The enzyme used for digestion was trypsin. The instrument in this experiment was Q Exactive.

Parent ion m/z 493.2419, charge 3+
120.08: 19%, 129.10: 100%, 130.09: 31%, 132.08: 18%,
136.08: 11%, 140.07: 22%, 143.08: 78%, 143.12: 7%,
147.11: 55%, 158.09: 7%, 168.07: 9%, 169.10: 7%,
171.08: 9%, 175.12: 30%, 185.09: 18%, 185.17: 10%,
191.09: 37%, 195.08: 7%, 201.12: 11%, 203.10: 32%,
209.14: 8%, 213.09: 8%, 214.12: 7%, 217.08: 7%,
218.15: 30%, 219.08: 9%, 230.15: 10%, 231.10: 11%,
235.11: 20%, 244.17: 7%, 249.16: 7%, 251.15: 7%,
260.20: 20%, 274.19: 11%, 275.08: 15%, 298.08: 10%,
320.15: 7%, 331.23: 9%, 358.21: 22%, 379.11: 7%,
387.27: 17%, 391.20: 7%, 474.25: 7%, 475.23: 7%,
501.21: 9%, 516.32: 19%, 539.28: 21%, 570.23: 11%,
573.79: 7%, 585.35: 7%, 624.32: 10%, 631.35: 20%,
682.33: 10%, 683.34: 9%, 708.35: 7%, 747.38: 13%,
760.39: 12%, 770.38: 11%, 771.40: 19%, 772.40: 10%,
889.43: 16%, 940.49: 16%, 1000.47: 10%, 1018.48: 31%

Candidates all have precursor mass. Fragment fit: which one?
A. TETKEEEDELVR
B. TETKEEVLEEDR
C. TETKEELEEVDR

Selected: A, TETKEEEDELVR. Matched b and y ions: 11 for A, 7 for B and 7 for C.

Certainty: 99%
Interpreted peaks:
158.09,y1-NH3
175.12,y1
203.10,a2
213.09,b2-H2O
231.10,b2
274.19,y2
387.27,y3
516.32,y4
573.79,y9(2+)
624.32,y10(2+)
631.35,y5
760.39,y6
889.43,y7
1000.47,y8-H2O
1018.48,y8